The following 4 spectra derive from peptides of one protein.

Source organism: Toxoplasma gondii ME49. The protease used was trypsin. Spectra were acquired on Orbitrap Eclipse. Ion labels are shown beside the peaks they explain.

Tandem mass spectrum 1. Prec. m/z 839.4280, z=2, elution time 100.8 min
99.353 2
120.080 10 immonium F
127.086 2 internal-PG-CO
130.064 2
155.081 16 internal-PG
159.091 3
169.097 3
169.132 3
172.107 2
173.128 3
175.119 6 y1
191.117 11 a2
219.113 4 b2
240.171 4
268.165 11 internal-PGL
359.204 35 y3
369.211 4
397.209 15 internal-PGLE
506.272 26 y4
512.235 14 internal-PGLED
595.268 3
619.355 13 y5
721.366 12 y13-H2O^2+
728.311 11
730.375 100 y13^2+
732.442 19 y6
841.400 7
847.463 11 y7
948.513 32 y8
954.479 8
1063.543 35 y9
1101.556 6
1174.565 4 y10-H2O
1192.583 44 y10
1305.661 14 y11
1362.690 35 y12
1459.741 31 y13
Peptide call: AFPGLEDTDLLFPSR
Est. probability: 0.99
Other candidates: none

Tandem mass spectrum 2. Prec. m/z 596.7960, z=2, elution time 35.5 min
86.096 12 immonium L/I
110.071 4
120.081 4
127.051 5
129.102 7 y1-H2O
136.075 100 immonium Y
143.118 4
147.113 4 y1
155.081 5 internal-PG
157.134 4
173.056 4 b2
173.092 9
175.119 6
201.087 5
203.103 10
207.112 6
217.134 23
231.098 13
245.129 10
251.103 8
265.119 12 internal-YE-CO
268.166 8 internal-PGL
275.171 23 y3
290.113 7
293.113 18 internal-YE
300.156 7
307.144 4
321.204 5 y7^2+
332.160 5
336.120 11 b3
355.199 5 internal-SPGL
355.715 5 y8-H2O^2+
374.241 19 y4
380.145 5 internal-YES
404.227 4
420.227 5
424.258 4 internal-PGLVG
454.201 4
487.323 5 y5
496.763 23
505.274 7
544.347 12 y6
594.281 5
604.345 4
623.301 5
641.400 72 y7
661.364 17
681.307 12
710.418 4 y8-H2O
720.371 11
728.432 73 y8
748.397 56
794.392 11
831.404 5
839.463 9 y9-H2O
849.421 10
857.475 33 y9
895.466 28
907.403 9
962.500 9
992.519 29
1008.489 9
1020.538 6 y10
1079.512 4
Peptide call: GDYESPGLVGAK
Est. probability: 0.99
Other candidates: none

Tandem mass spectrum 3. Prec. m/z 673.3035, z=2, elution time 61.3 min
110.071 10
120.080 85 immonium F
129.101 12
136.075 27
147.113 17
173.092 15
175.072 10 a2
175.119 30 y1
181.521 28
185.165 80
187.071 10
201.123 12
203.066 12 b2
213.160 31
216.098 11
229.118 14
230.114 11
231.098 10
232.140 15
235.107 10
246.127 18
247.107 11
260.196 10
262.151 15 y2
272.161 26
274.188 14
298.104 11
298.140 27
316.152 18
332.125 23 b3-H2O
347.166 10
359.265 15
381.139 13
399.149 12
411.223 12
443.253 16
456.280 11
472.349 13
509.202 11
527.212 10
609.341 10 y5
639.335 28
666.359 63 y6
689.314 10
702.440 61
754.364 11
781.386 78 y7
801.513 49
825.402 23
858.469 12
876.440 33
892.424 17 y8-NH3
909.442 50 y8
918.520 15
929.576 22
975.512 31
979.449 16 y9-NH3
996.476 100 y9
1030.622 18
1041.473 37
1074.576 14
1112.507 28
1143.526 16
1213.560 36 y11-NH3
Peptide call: DSFSQDGSFLSR
Est. probability: 0.99
Other candidates: none
Likely interfering peptide: EGETQVTEIVLK, charge 2, m/z 673.37; its peaks: y1 147.113; b2 187.071; y2 260.196; y3 359.265; y4 472.349; y6 702.440; y7 801.513; y9 1030.622

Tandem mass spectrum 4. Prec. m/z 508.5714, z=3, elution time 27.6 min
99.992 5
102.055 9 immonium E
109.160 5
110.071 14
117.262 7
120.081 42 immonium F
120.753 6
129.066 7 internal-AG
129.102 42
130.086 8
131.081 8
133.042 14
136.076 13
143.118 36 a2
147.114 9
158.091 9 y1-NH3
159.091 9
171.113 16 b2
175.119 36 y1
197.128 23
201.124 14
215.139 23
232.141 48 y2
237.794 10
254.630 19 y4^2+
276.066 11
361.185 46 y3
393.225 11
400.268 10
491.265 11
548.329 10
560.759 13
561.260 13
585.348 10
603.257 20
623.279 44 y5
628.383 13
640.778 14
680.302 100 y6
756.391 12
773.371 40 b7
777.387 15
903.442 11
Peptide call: GLKTEEDAGDFEGR
Est. probability: 0.99
Other candidates: none

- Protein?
  AP2 domain transcription factor AP2XI-2 (AP2XI2, A0A125YJB8).